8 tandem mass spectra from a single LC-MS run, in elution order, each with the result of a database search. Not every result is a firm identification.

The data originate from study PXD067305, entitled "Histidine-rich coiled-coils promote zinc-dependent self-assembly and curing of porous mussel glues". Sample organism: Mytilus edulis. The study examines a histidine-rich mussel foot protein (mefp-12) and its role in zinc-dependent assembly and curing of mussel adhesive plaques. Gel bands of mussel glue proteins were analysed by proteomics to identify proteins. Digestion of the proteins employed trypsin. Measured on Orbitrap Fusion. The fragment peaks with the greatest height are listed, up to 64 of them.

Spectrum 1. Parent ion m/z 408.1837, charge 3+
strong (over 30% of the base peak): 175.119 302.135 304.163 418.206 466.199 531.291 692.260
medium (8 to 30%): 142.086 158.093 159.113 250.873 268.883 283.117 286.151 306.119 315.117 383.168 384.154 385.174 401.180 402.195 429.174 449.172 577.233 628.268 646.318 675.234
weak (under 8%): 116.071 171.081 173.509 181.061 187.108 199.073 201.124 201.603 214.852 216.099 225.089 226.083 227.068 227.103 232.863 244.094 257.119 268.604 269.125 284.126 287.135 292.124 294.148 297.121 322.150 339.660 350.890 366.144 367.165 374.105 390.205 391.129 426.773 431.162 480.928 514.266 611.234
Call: K[Carboxymethyl]DM[Oxidation]QDLNER [0.75]; else something unlisted [0.25]
Fragment assignments: {"y3": 418.206, "y4": 531.291, "y1": 175.119, "y2": 304.163, "b5": 692.260, "b2": 302.135, "y3-NH3": 401.180, "b3": 449.172, "y5": 646.318, "b5-NH3": 675.234, "a1": 159.113, "b4": 577.233, "y2-H2O": 286.151, "y1-NH3": 158.093, "b3-CH4SO": 385.174, "internal QD": 244.094, "b3-H2O": 431.162, "internal DM[Oxidation]Q": 391.129, "b3++": 225.089, "y4-NH3": 514.266, "y2-NH3": 287.135, "b2-H2O": 284.126, "internal QD-CO": 216.099}

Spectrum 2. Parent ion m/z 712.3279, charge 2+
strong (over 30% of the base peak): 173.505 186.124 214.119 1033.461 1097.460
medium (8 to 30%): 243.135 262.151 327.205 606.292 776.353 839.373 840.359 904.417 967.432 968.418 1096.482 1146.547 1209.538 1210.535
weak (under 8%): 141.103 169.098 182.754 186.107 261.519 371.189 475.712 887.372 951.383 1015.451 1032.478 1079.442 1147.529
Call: NVIEQSM[Oxidation]N[Deamidated]TQSR [0.45]; else NVIEQSM[Oxidation]NTQ[Deamidated]SR [0.45]
The site of the modification is ambiguous.
Fragment assignments for the first candidate: {"a2": 186.124, "b2": 214.119, "y9": 1097.460, "y9-CH4SO": 1033.461, "y7": 840.359, "y8": 968.418, "y10-CH4SO": 1146.547, "y10": 1210.535, "b3": 327.205, "y8-CH4SO": 904.417, "internal IE": 243.135, "y2": 262.151, "y5": 606.292, "y8-H2O++": 475.712, "y9-H2O": 1079.442, "y8-NH3": 951.383}

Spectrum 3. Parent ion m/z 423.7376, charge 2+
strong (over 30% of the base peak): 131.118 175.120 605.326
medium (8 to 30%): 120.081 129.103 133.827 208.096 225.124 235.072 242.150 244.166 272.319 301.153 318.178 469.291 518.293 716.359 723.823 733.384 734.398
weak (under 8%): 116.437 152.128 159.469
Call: LQSSIE[Methyl]R [0.90]
Fragment assignments: {"y5": 605.326, "y1": 175.120, "b2": 242.150, "y2": 318.178, "y6": 733.384, "y2-NH3": 301.153, "y6-NH3": 716.359, "y4": 518.293, "b2-NH3": 225.124}

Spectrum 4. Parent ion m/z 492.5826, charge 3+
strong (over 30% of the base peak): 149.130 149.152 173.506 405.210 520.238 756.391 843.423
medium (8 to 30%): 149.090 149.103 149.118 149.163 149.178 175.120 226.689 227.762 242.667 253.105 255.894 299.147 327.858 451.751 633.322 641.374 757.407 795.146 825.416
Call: IRELEDSLDSE[Methyl]R [0.85]; else something unlisted [0.15]
Fragment assignments: {"y4": 520.238, "b6": 756.391, "y3": 405.210, "b7": 843.423, "b7-H2O": 825.416, "y5": 633.322, "y1": 175.120}

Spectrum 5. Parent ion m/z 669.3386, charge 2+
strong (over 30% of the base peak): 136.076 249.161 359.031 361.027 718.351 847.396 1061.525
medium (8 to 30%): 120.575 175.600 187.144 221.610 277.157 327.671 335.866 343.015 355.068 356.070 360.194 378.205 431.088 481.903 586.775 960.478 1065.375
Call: unassigned

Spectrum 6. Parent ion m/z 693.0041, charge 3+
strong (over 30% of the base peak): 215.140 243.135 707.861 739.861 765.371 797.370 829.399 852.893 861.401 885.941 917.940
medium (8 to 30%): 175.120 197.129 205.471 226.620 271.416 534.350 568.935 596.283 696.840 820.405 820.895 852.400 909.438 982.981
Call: LEIQN[Deamidated]SSIQEDM[Oxidation]NNLRR [0.70]; else LEIQNSSIQEDM[Oxidation]N[Deamidated]NLRR [0.10]; else LEIQNSSIQEDM[Oxidation]NN[Deamidated]LRR [0.05]; else something unlisted [0.15]
The site of the modification is ambiguous.
Fragment assignments for the first candidate: {"b2": 243.135, "y13++": 797.370, "y13-CH4SO++": 765.371, "a2": 215.140, "y14++": 861.401, "y14-NH3++": 852.893, "y15++": 917.940, "y14-CH4SO++": 829.399, "y15-CH4SO++": 885.941, "y12-CH4SO++": 707.861, "y12++": 739.861, "y14-H2O++": 852.400, "y9++": 596.283, "y1": 175.120, "y15-NH3++": 909.438}

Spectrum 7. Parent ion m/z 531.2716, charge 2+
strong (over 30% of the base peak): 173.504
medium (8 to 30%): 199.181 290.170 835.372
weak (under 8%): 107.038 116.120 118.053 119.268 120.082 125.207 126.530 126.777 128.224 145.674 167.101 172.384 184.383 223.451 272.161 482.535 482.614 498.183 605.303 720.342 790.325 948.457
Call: IIDDLSDE[Methyl]K [0.90]
Fragment assignments: {"y7": 835.372, "a2": 199.181, "y2": 290.170, "y5": 605.303, "y6": 720.342, "y8": 948.457, "y2-H2O": 272.161}

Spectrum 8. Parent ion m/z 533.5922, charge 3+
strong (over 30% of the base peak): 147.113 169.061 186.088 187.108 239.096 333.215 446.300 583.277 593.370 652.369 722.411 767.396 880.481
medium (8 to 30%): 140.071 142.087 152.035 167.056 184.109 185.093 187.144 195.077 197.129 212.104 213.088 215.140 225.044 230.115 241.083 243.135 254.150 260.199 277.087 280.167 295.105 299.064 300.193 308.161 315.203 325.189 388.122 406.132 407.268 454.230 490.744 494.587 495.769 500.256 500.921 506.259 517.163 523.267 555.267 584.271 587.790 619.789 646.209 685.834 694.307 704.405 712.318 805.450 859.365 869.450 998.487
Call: QTLEEEM[Oxidation]EFLK[Carboxymethyl]K [0.65]; else QTLEEEM[Oxidation]EFLKK[Carboxymethyl] [0.05]; else something unlisted [0.30]
The site of the modification is ambiguous.
Fragment assignments for the first candidate: {"y2": 333.215, "y5": 722.411, "y4": 593.370, "y3": 446.300, "y1": 147.113, "b5-H2O": 583.277, "b6-H2O": 712.318, "b4-H2O": 454.230, "y8-H2O++": 555.267, "y3-NH3++": 215.140, "y9-H2O++": 619.789, "y5-H2O": 704.405, "y7-H2O++": 490.744, "internal EEM[Oxidation]-H2O": 388.122, "b2-H2O": 212.104, "b2-NH3": 213.088, "y6": 869.450, "y6-CH4SO": 805.450, "a3": 315.203, "b3-H2O": 325.189, "y7": 998.487, "internal EEM[Oxidation]": 406.132, "b2": 230.115, "b7-H2O": 859.365}